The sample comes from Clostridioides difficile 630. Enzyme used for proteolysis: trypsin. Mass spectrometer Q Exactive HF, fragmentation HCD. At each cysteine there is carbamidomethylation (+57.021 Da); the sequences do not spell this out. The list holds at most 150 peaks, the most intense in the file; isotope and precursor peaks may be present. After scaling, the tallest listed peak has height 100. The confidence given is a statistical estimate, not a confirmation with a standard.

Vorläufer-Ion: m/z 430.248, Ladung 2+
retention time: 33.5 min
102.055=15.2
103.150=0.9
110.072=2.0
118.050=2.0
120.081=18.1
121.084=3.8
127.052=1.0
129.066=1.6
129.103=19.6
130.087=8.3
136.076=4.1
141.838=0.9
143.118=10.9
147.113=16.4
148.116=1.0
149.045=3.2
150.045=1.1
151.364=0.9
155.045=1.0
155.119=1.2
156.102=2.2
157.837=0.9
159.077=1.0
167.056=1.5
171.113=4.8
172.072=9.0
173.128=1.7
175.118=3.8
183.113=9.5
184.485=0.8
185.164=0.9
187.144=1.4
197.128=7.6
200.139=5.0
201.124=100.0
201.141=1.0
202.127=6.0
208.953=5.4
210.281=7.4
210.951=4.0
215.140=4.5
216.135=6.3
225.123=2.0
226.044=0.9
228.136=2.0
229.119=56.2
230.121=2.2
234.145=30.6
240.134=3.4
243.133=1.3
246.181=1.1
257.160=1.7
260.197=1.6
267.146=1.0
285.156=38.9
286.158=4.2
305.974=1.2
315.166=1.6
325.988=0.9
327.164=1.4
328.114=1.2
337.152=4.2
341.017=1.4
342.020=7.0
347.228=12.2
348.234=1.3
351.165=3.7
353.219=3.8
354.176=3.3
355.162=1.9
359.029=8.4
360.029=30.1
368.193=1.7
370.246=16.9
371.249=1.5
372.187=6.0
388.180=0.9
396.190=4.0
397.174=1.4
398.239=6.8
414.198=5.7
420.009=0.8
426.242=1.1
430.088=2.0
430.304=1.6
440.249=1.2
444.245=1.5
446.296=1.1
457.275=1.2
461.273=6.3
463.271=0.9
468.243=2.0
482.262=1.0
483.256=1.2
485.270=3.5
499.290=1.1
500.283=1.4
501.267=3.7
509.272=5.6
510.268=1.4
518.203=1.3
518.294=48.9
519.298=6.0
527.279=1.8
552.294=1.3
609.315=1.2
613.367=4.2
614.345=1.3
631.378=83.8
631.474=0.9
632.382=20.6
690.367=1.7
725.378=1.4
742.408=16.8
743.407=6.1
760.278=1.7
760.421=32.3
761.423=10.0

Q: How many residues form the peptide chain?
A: A total of 8 residues.

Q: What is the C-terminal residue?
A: Lysine, i.e. K.

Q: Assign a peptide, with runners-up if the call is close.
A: VEIGNISK [0.99]

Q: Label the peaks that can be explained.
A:
  147.113 y(1)
  234.145 y(2)
  347.228 y(3)
  461.273 y(4)
  518.294 y(5)
  631.378 y(6)
  760.421 y(7)
  229.119 b(2)
  129.103 y(1)-H2O
  130.087 y(1)-NH3
  216.135 y(2)-H2O
  444.245 y(4)-NH3
  500.283 y(5)-H2O
  501.267 y(5)-NH3
  613.367 y(6)-H2O
  742.408 y(7)-H2O
  201.124 a(2)
  143.118 IG-CO internal
  171.113 IG internal
  172.072 GN internal
  200.139 NI-CO internal
  215.140 EI-CO internal
  225.123 EI-H2O internal
  228.136 NI internal
  243.133 EI internal
  285.156 IGN internal
  315.166 NIS internal
  372.187 GNIS internal
  398.239 IGNI internal
  414.198 EIGN internal
  102.055 Imm-E
  148.116 y(1) 13C
  201.141 NI-CO internal 13C
  202.127 a(2) 13C
  230.121 b(2) 13C
  286.158 IGN internal 13C
  348.234 y(3) 13C
  519.298 y(5) 13C
  632.382 y(6) 13C
  743.407 y(7)-H2O 13C
  761.423 y(7) 13C

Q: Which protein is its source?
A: Nuclease SbcCD subunit C (sbcC, Q18AP3), residues 968 to 975.